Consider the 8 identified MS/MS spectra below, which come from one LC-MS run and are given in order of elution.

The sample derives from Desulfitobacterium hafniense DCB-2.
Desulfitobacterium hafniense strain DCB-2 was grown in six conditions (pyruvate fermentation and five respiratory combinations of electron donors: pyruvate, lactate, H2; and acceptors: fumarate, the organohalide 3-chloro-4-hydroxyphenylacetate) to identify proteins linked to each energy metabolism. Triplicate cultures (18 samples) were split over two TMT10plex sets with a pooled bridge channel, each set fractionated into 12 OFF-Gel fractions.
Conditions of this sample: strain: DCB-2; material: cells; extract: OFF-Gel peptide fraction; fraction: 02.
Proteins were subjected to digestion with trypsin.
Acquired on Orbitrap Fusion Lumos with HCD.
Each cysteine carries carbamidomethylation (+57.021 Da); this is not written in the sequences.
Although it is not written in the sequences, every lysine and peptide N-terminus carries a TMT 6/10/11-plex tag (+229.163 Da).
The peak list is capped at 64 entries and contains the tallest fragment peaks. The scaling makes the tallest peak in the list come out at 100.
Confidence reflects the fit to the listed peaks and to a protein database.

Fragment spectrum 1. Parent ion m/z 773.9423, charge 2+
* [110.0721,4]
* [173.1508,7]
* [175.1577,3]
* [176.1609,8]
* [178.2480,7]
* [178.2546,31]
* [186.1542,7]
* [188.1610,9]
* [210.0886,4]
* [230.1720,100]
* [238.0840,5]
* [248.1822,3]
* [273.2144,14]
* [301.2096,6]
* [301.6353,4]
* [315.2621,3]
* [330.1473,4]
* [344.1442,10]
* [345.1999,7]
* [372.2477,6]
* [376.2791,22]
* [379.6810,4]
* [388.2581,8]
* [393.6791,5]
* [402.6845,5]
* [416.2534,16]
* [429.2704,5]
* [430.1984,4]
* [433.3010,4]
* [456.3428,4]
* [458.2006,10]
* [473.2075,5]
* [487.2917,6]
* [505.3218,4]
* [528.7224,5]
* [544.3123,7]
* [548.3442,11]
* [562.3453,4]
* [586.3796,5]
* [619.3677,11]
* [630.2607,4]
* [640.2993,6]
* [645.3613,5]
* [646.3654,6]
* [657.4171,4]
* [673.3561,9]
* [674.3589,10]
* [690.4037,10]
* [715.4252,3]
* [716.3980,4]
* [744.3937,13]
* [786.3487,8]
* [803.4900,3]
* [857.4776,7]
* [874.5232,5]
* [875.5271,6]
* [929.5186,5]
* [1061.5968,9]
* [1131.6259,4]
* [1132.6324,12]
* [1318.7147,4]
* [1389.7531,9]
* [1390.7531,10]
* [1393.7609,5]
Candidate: WAGEALAGGEK
Certainty: almost certain
Formula: C64[13C]8H113N15[15N]2O20
Error: +9.3 ppm
Intensity explained: 43%
Bonds covered: 10 of 10
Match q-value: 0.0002
Organism: Desulfitobacterium hafniense
Explained peaks:
| m/z | ion |
|---|---|
| 376.2791 | y1 +K |
| 505.3218 | y2 +E |
| 562.3453 | y3 +G |
| 619.3677 | y4 +G |
| 690.4037 | y5 +A |
| 803.4900 | y6 +L |
| 874.5232 | y7 +A |
| 1131.6259 | y10 +AGE |
| 416.2534 | b1 +W |
| 487.2917 | b2 +A |
| 544.3123 | b3 +G |
| 673.3561 | b4 +E |
| 744.3937 | b5 +A |
| 857.4776 | b6 +L |
| 388.2581 | a1 |
| 645.3613 | a4 |
| 716.3980 | a5 |
| 230.1720 | tag ion |

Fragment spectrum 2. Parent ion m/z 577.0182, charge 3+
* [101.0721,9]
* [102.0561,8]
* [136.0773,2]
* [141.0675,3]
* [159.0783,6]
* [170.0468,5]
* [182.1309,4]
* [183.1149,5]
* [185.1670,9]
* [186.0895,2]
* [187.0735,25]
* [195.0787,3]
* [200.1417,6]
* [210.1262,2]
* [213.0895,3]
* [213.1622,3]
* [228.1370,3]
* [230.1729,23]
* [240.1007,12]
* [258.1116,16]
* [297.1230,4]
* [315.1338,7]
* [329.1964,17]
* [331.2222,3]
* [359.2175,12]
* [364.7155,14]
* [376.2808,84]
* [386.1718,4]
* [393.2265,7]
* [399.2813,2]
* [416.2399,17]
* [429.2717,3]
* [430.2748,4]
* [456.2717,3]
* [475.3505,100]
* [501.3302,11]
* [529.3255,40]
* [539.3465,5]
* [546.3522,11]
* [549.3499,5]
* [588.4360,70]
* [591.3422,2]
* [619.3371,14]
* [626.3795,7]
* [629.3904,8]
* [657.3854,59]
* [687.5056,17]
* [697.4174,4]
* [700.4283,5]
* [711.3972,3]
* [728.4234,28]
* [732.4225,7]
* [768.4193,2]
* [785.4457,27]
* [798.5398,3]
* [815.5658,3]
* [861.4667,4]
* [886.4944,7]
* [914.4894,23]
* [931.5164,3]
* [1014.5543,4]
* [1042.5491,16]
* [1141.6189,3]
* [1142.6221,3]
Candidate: EGLQAGEQVIVK
Certainty: almost certain
Formula: C71[13C]8H135N17[15N]2O23
Error: +8.1 ppm
Intensity explained: 83%
Bonds covered: 11 of 11
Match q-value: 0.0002
Organism: Desulfitobacterium hafniense
Explained peaks:
| m/z | ion |
|---|---|
| 376.2808 | y1 +K |
| 475.3505 | y2 +V |
| 588.4360 | y3 +I |
| 687.5056 | y4 +V |
| 815.5658 | y5 +Q |
| 359.2175 | b1 +E |
| 416.2399 | b2 +G |
| 529.3255 | b3 +L |
| 657.3854 | b4 +Q |
| 728.4234 | b5 +A |
| 785.4457 | b6 +G |
| 914.4894 | b7 +E |
| 1042.5491 | b8 +Q |
| 1141.6189 | b9 +V |
| 798.5398 | y5-NH3 |
| 711.3972 | b5-NH3 |
| 768.4193 | b6-NH3 |
| 331.2222 | a1 |
| 501.3302 | a3 |
| 629.3904 | a4 |
| 700.4283 | a5 |
| 886.4944 | a7 |
| 1014.5543 | a8 |
| 159.0783 | int. GE-CO |
| 185.1670 | int. VI-CO |
| 187.0735 | int. GE |
| 200.1417 | int. QV-CO |
| 213.1622 | int. VI |
| 228.1370 | int. QV |
| 240.1007 | int. EQ-H2O |
| 258.1116 | int. EQ |
| 297.1230 | int. GEQ-H2O |
| 315.1338 | int. GEQ |
| 386.1718 | int. QAGE |
| 101.0721 | imm Q |
| 102.0561 | imm E |
| 230.1729 | tag ion |
| 1142.6221 | b9 M+1 |
Apparently also in the isolation window: EPYIETAASYK, 3+, precursor 577.32. Ions: b2 456.2717, y2 539.3465, b3 619.3371, y3 626.3795, y4 697.4174, b4 732.4225, b5 861.4667

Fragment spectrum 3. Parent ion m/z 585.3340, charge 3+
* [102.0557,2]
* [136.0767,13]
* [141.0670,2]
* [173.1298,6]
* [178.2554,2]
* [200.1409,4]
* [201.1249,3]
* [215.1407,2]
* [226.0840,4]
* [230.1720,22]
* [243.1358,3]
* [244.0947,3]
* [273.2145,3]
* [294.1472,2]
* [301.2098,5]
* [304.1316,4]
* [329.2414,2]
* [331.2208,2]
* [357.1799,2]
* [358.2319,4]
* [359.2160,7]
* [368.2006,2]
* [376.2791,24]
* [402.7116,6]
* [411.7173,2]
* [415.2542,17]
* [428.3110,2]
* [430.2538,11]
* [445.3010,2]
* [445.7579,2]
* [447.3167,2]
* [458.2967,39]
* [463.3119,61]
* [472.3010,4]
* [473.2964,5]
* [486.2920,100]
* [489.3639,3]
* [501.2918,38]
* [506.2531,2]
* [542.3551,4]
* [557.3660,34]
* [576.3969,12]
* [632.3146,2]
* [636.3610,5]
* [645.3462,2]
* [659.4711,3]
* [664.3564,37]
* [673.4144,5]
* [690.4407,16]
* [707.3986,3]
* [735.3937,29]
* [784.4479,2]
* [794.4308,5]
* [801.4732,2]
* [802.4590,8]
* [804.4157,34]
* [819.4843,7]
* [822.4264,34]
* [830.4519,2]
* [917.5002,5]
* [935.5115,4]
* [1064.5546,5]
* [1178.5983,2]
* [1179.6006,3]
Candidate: EAAYASLENLSK
Certainty: almost certain
Formula: C72[13C]8H130N16[15N]2O25
Error: +7.9 ppm
Intensity explained: 62%
Bonds covered: 11 of 11
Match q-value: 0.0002
Organism: Desulfitobacterium hafniense
Explained peaks:
| m/z | ion |
|---|---|
| 376.2791 | y1 +K |
| 463.3119 | y2 +S |
| 576.3969 | y3 +L |
| 690.4407 | y4 +N |
| 819.4843 | y5 +E |
| 359.2160 | b1 +E |
| 430.2538 | b2 +A |
| 501.2918 | b3 +A |
| 664.3564 | b4 +Y |
| 735.3937 | b5 +A |
| 822.4264 | b6 +S |
| 935.5115 | b7 +L |
| 1064.5546 | b8 +E |
| 1178.5983 | b9 +N |
| 445.3010 | y2-H2O |
| 673.4144 | y4-NH3 |
| 801.4732 | y5-H2O |
| 802.4590 | y5-NH3 |
| 804.4157 | b6-H2O |
| 917.5002 | b7-H2O |
| 331.2208 | a1 |
| 473.2964 | a3 |
| 636.3610 | a4 |
| 707.3986 | a5 |
| 794.4308 | a6 |
| 173.1298 | int. SL-CO |
| 201.1249 | int. SL |
| 215.1407 | int. LE-CO |
| 226.0840 | int. EN-H2O |
| 243.1358 | int. LE |
| 244.0947 | int. EN |
| 357.1799 | int. LEN |
| 102.0557 | imm E |
| 136.0767 | imm Y |
| 230.1720 | tag ion |

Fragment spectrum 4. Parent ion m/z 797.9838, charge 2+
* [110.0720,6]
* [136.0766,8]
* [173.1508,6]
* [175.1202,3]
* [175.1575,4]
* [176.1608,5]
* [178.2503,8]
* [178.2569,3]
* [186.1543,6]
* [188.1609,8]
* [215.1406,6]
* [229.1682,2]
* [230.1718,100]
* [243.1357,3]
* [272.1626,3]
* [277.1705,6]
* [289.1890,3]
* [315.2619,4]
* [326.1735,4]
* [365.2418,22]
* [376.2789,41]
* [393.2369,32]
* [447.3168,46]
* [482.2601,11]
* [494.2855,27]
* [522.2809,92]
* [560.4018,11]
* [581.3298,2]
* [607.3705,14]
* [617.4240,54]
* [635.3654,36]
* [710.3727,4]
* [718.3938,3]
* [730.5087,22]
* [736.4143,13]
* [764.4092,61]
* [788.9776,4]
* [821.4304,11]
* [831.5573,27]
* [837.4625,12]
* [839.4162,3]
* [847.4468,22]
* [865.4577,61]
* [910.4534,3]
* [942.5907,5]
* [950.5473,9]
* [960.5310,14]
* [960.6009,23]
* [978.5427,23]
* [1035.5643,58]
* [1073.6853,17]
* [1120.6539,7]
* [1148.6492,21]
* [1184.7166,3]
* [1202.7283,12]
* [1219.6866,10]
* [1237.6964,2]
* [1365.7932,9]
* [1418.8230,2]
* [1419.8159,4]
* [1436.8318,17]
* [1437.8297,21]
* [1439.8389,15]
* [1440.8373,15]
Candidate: YEIETIGIAK
Certainty: almost certain
Formula: C68[13C]8H125N13[15N]2O21
Error: +9.2 ppm
Intensity explained: 83%
Bonds covered: 9 of 9
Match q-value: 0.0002
Organism: Desulfitobacterium hafniense
Explained peaks:
| m/z | ion |
|---|---|
| 376.2789 | y1 +K |
| 447.3168 | y2 +A |
| 560.4018 | y3 +I |
| 617.4240 | y4 +G |
| 730.5087 | y5 +I |
| 831.5573 | y6 +T |
| 960.6009 | y7 +E |
| 1073.6853 | y8 +I |
| 1202.7283 | y9 +E |
| 393.2369 | b1 +Y |
| 522.2809 | b2 +E |
| 635.3654 | b3 +I |
| 764.4092 | b4 +E |
| 865.4577 | b5 +T |
| 978.5427 | b6 +I |
| 1035.5643 | b7 +G |
| 1148.6492 | b8 +I |
| 1219.6866 | b9 +A |
| 942.5907 | y7-H2O |
| 1184.7166 | y9-H2O |
| 847.4468 | b5-H2O |
| 960.5310 | b6-H2O |
| 365.2418 | a1 |
| 494.2855 | a2 |
| 607.3705 | a3 |
| 736.4143 | a4 |
| 837.4625 | a5 |
| 950.5473 | a6 |
| 1120.6539 | a8 |
| 788.9776 | precursor-H2O^2+ |
| 215.1406 | int. TI |
| 243.1357 | int. EI |
| 272.1626 | int. TIG |
| 136.0766 | imm Y |
| 230.1718 | tag ion |

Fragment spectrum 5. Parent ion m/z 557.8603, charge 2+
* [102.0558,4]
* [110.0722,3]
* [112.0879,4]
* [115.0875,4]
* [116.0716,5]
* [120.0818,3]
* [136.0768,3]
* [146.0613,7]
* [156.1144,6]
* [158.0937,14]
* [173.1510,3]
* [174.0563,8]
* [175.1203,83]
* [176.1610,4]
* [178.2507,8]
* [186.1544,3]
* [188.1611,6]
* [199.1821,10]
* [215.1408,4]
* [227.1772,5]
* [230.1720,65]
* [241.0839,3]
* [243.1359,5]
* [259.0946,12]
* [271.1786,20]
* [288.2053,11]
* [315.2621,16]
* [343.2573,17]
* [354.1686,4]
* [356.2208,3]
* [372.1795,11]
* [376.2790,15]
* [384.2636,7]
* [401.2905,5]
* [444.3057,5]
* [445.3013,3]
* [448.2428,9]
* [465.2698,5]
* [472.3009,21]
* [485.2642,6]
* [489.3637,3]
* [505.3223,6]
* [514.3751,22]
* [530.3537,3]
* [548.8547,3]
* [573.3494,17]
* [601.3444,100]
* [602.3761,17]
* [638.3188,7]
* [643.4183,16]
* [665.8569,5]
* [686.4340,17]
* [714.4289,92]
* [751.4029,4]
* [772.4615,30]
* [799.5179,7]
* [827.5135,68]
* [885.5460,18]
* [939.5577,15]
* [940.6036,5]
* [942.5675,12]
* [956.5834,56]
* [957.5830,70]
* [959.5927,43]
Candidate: IEEILIR
Certainty: highly likely
Competing matches: LEELLLR - less likely
The I/L forms fit the peaks equally well.
Formula: C48[13C]4H92N11[15N]O14
Error: +9.0 ppm
Intensity explained: 67%
Bonds covered: 6 of 6
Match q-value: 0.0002
Explained peaks under the best match:
| m/z | ion |
|---|---|
| 175.1203 | y1 +R |
| 288.2053 | y2 +I |
| 401.2905 | y3 +L |
| 514.3751 | y4 +I |
| 643.4183 | y5 +E |
| 772.4615 | y6 +E |
| 343.2573 | b1 +I |
| 472.3009 | b2 +E |
| 601.3444 | b3 +E |
| 714.4289 | b4 +I |
| 827.5135 | b5 +L |
| 940.6036 | b6 +I |
| 158.0937 | y1-NH3 |
| 271.1786 | y2-NH3 |
| 384.2636 | y3-NH3 |
| 315.2621 | a1 |
| 444.3057 | a2 |
| 573.3494 | a3 |
| 686.4340 | a4 |
| 799.5179 | a5 |
| 548.8547 | precursor-H2O^2+ |
| 199.1821 | int. IL-CO |
| 215.1408 | int. EI-CO |
| 227.1772 | int. IL |
| 241.0839 | int. EE-H2O |
| 243.1359 | int. EI |
| 259.0946 | int. EE |
| 354.1686 | int. EEI-H2O |
| 356.2208 | int. EIL |
| 372.1795 | int. EEI |
| 485.2642 | int. EEIL |
| 102.0558 | imm E |
| 112.0879 | imm R-NH3 |
| 230.1720 | tag ion |

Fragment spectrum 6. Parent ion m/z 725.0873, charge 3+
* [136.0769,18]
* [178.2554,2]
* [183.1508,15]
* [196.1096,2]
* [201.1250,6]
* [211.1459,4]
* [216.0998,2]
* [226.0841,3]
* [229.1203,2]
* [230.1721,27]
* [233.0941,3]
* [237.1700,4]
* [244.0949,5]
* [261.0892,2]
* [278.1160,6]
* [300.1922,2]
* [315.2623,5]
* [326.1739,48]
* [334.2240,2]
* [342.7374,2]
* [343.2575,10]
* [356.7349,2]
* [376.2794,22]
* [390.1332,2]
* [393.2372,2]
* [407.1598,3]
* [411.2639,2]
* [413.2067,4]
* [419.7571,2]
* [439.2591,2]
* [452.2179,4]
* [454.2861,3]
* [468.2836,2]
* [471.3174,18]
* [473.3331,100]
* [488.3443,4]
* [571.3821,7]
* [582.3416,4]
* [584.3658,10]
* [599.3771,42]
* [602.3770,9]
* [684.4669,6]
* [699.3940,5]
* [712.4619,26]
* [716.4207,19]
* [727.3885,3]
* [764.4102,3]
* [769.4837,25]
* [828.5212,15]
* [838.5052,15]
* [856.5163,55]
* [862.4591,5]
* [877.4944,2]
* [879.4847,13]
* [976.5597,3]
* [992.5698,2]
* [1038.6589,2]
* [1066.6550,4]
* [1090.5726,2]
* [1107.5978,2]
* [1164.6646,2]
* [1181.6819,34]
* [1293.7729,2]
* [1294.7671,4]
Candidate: IQQIGSPIDIYNEPK
Certainty: almost certain
Formula: C93[13C]8H163N21[15N]2O29
Error: +9.4 ppm
Intensity explained: 92%
Bonds covered: 13 of 14
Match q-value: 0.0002
Organism: Desulfitobacterium hafniense
Explained peaks:
| m/z | ion |
|---|---|
| 376.2794 | y1 +K |
| 473.3331 | y2 +P |
| 237.1700 | y2^2+ |
| 602.3770 | y3 +E |
| 716.4207 | y4 +N |
| 879.4847 | y5 +Y |
| 992.5698 | y6 +I |
| 1107.5978 | y7 +D |
| 343.2575 | b1 +I |
| 471.3174 | b2 +Q |
| 599.3771 | b3 +Q |
| 712.4619 | b4 +I |
| 769.4837 | b5 +G |
| 856.5163 | b6 +S |
| 1066.6550 | b8 +PI |
| 1181.6819 | b9 +D |
| 1294.7671 | b10 +I |
| 584.3658 | y3-H2O |
| 699.3940 | y4-NH3 |
| 862.4591 | y5-NH3 |
| 1090.5726 | y7-NH3 |
| 454.2861 | b2-NH3 |
| 838.5052 | b6-H2O |
| 1164.6646 | b9-NH3 |
| 315.2623 | a1 |
| 571.3821 | a3 |
| 684.4669 | a4 |
| 828.5212 | a6 |
| 1038.6589 | a8 |
| 183.1508 | int. PI-CO |
| 201.1250 | int. ID-CO |
| 211.1459 | int. PI |
| 216.0998 | int. NE-CO |
| 226.0841 | int. NE-H2O |
| 229.1203 | int. ID |
| 244.0949 | int. NE |
| 278.1160 | int. YN |
| 326.1739 | int. PID |
| 407.1598 | int. YNE |
| 413.2067 | int. SPID |
| 439.2591 | int. PIDI |
| 136.0769 | imm Y |
| 230.1721 | tag ion |

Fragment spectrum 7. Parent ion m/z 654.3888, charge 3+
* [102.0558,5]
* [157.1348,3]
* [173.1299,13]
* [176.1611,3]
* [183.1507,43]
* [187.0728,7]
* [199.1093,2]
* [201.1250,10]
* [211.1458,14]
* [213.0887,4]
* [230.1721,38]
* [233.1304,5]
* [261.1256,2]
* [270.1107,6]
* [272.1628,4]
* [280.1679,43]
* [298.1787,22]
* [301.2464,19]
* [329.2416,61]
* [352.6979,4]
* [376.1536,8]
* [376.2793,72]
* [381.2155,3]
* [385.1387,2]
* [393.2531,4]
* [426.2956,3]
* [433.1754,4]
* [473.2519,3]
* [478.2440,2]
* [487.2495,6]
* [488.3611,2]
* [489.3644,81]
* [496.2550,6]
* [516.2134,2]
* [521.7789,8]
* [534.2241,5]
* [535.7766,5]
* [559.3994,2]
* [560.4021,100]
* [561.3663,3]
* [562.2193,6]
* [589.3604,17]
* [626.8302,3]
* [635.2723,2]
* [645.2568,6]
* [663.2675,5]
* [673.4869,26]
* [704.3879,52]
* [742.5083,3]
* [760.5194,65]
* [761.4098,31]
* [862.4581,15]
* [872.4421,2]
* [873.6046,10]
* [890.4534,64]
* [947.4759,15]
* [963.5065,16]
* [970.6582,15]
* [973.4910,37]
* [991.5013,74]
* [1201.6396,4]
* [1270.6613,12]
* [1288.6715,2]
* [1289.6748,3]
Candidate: VPYDGETPISIALK
Certainty: almost certain
Formula: C85[13C]8H151N17[15N]2O26
Error: +8.1 ppm
Intensity explained: 91%
Bonds covered: 13 of 13
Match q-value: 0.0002
Organism: Desulfitobacterium hafniense
Explained peaks:
| m/z | ion |
|---|---|
| 376.2793 | y1 +K |
| 489.3644 | y2 +L |
| 560.4021 | y3 +A |
| 673.4869 | y4 +I |
| 760.5194 | y5 +S |
| 873.6046 | y6 +I |
| 970.6582 | y7 +P |
| 329.2416 | b1 +V |
| 426.2956 | b2 +P |
| 589.3604 | b3 +Y |
| 704.3879 | b4 +D |
| 761.4098 | b5 +G |
| 890.4534 | b6 +E |
| 991.5013 | b7 +T |
| 1201.6396 | b9 +PI |
| 1288.6715 | b10 +S |
| 742.5083 | y5-H2O |
| 872.4421 | b6-H2O |
| 973.4910 | b7-H2O |
| 1270.6613 | b10-H2O |
| 301.2464 | a1 |
| 561.3663 | a3 |
| 862.4581 | a6 |
| 963.5065 | a7 |
| 173.1299 | int. IS-CO |
| 183.1507 | int. PI-CO |
| 187.0728 | int. GE |
| 199.1093 | int. TP |
| 201.1250 | int. IS |
| 211.1458 | int. PI |
| 233.1304 | int. PY-CO |
| 261.1256 | int. PY |
| 272.1628 | int. SIA |
| 280.1679 | int. PIS-H2O |
| 298.1787 | int. PIS |
| 376.1536 | int. PYD |
| 433.1754 | int. PYDG |
| 562.2193 | int. PYDGE |
| 663.2675 | int. PYDGET |
| 102.0558 | imm E |
| 230.1721 | tag ion |
| 1289.6748 | b10 M+1 |

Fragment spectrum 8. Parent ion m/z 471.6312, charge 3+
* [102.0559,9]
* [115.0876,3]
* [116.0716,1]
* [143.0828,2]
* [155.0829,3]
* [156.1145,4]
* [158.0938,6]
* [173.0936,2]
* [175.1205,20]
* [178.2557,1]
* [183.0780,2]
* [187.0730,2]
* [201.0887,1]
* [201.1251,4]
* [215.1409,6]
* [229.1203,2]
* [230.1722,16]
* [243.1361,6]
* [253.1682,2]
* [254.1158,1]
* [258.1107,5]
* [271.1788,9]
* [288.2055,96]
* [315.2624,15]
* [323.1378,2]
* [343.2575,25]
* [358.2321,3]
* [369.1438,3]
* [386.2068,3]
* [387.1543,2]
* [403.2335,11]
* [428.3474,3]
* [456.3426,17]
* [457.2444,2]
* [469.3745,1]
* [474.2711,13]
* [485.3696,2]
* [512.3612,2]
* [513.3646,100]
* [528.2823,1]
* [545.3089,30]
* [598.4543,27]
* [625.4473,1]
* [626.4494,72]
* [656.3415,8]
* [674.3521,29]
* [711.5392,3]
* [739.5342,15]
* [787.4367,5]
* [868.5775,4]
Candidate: IIGLLEAADLR
Certainty: almost certain
Formula: C61[13C]4H114N15[15N]O18
Error: +8.2 ppm
Intensity explained: 96%
Bonds covered: 10 of 10
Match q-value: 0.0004
Organism: Desulfitobacterium hafniense
Explained peaks:
| m/z | ion |
|---|---|
| 175.1205 | y1 +R |
| 288.2055 | y2 +L |
| 403.2335 | y3 +D |
| 474.2711 | y4 +A |
| 545.3089 | y5 +A |
| 674.3521 | y6 +E |
| 787.4367 | y7 +L |
| 343.2575 | b1 +I |
| 456.3426 | b2 +I |
| 513.3646 | b3 +G |
| 626.4494 | b4 +L |
| 739.5342 | b5 +L |
| 868.5775 | b6 +E |
| 158.0938 | y1-NH3 |
| 271.1788 | y2-NH3 |
| 386.2068 | y3-NH3 |
| 457.2444 | y4-NH3 |
| 528.2823 | y5-NH3 |
| 656.3415 | y6-H2O |
| 315.2624 | a1 |
| 428.3474 | a2 |
| 485.3696 | a3 |
| 598.4543 | a4 |
| 711.5392 | a5 |
| 115.0876 | int. AA-CO |
| 143.0828 | int. AA |
| 173.0936 | int. EA-CO |
| 183.0780 | int. EA-H2O |
| 187.0730 | int. AD |
| 201.0887 | int. EA |
| 201.1251 | int. DL-CO |
| 215.1409 | int. LE-CO |
| 229.1203 | int. DL |
| 243.1361 | int. LE |
| 258.1107 | int. AAD |
| 387.1543 | int. EAAD |
| 102.0559 | imm E |
| 230.1722 | tag ion |